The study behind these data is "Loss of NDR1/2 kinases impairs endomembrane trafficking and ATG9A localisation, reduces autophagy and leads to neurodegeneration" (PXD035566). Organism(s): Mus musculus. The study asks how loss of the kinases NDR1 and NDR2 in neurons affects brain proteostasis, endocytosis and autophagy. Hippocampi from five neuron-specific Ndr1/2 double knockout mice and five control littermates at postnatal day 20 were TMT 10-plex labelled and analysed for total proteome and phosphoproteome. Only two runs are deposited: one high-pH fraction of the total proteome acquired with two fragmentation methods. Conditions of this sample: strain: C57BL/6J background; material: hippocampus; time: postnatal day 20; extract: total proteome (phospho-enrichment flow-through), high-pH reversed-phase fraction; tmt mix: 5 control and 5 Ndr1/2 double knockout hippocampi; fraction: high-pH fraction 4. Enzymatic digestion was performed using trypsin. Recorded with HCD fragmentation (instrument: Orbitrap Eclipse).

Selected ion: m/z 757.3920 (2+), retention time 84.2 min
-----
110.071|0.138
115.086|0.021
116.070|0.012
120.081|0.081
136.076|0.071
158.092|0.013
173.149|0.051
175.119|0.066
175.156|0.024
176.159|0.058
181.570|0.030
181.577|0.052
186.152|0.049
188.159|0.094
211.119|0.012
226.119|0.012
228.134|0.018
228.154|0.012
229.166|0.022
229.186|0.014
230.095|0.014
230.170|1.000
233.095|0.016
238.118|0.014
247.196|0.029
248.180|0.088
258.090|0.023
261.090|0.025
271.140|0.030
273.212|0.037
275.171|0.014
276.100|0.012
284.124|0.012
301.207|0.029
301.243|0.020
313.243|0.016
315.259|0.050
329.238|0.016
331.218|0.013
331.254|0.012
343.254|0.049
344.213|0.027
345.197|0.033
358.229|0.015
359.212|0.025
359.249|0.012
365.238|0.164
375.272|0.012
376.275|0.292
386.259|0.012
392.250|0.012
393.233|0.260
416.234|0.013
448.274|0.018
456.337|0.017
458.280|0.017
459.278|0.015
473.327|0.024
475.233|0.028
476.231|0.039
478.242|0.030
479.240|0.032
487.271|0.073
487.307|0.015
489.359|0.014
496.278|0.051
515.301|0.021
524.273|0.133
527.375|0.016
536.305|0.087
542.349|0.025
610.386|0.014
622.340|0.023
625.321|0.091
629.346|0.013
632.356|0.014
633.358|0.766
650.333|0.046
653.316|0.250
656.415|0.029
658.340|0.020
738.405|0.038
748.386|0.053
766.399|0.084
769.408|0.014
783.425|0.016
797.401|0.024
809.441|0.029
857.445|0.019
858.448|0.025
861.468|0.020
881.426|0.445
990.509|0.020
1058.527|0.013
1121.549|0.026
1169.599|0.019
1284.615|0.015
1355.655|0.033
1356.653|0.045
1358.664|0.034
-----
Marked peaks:
- imm Y, 136.076
- internal PC(cam)-CO, 230.095
- whole tag, 230.170
- internal ME-CO, 233.095
- internal PC(cam), 258.090
- internal ME, 261.090
- y1-NH3, 359.249
- a1, 365.238
- y1, 376.275
- b1, 393.233
- a2, 496.278
- b2, 524.273
- y2, 536.305
- a3, 625.321
- y3, 633.358
- b3, 653.316
- a4, 738.405
- y4, 748.386
- b4, 766.399
- y5, 861.468
- b5, 881.426
- y6, 990.509
- y7, 1121.549
ID: (tmt)-YMELDPC(cam)K(tmt)
Certainty: very high
Lower-ranked matches: none in contention
Modified residues: a TMT 6/10/11-plex tag on the N-terminus, carbamidomethylation on C7 and a TMT 6/10/11-plex tag on K8 | Molecular formula: C61[13C]8H110N12[15N]2O19S2 | Theoretical neutral mass: 1512.7722 Da | Cleavages seen: 7 of 7 | Source protein: RasGAP-activating-like protein 1 (Rasal1, Q9Z268) | Protein's organism: Mus musculus | Measured neutral mass: 1512.769 Da